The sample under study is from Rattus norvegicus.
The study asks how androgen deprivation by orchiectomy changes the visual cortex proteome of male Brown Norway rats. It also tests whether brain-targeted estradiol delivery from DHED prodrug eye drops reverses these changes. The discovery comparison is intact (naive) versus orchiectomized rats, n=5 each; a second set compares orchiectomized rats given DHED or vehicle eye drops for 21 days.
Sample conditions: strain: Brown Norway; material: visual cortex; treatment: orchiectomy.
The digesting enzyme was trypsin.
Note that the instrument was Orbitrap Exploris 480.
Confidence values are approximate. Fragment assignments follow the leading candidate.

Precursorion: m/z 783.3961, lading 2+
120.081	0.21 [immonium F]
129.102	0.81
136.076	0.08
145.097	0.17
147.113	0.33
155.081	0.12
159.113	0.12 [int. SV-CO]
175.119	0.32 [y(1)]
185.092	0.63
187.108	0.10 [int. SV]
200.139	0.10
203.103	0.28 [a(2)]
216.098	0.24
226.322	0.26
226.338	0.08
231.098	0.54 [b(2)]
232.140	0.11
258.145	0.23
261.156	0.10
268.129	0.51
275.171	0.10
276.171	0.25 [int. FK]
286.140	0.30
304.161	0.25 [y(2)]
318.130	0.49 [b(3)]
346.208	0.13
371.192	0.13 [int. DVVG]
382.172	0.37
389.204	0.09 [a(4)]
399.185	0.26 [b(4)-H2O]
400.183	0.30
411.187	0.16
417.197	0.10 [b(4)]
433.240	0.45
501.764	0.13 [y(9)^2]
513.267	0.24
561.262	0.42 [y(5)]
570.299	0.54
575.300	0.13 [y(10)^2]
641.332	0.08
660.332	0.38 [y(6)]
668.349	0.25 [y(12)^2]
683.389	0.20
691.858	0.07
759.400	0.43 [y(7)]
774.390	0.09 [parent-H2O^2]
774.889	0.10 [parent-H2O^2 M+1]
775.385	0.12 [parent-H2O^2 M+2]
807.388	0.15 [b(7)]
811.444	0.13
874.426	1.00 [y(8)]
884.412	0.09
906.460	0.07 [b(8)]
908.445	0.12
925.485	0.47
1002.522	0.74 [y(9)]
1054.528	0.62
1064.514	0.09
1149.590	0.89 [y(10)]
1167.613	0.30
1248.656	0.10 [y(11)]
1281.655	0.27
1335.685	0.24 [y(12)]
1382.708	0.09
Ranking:
1. TESVFKDVVGAEER (prob. 0.99)
Error: +2.8 ppm
Bond coverage: 10 of 13
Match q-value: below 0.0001
Species: Rattus norvegicus
Precursor neutral mass: 1564.778 Da
Residues whose order the peaks leave open: T1-E2, G10-E12